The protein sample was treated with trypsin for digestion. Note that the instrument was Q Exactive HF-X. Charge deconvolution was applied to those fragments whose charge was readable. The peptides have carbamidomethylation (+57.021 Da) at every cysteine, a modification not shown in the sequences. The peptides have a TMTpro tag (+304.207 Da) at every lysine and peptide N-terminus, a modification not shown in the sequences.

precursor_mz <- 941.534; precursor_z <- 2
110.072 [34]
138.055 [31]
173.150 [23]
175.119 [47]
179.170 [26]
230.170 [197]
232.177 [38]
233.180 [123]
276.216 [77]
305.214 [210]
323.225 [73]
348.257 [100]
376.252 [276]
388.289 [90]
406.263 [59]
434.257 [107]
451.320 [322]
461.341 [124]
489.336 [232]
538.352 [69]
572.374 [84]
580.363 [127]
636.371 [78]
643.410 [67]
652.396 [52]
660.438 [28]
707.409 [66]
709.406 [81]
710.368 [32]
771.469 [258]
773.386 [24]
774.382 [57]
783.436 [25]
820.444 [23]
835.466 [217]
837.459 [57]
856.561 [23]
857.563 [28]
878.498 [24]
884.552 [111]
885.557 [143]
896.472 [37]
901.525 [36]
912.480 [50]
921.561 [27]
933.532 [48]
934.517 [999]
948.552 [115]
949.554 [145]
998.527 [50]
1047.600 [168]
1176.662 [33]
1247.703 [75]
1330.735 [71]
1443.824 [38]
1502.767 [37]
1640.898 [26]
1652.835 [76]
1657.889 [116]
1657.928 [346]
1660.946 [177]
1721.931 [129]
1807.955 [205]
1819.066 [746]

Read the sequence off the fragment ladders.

From precursor m/z 941.534 and charge 2+, the neutral mass comes to 1881.053 Da.

y series, C-terminal residue first, counted from water plus a proton (19.018):
y1 451.320: +432.302 = K(+304.21)
y2 580.363: +129.043 = E
y3 709.406: +129.043 = E
y4 837.459: +128.053 = Q
y5 934.517: +97.058 = P
y6 1047.600: +113.083 = L/I
Intact peptide (MH+) less the final y ion: 834.46 = an unread stretch

b series (read from the N-terminus; start 1.007, a proton):
b1 376.252: +375.245 = A with the terminal +304.21
b2 489.336: +113.084 = L/I
b3 636.371: +147.035 = M(+15.99)
b4 707.409: +71.038 = A
b5 835.466: +128.057 = Q
b6 948.552: +113.086 = L/I

Matched peptide: AIM[Oxidation]AQLPQEEK. Calculated mass: 1881.053 Da. The steps do not tell L from I, so the letters chosen there are not shown by the ladders.

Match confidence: 99%
Peaks accounted for: whole tag at 305.21; a1 at 348.26; b1 at 376.25; y1 at 451.32; a2 at 461.34; b2 at 489.34; b3-CH4SO at 572.37; y2 at 580.36; b3 at 636.37; b4-CH4SO at 643.41; b4 at 707.41; y3 at 709.41; b5-CH4SO at 771.47; y4-NH3 at 820.44; b5 at 835.47; y4 at 837.46; b6-CH4SO at 884.55; y5 at 934.52; b6 at 948.55; y6 at 1047.60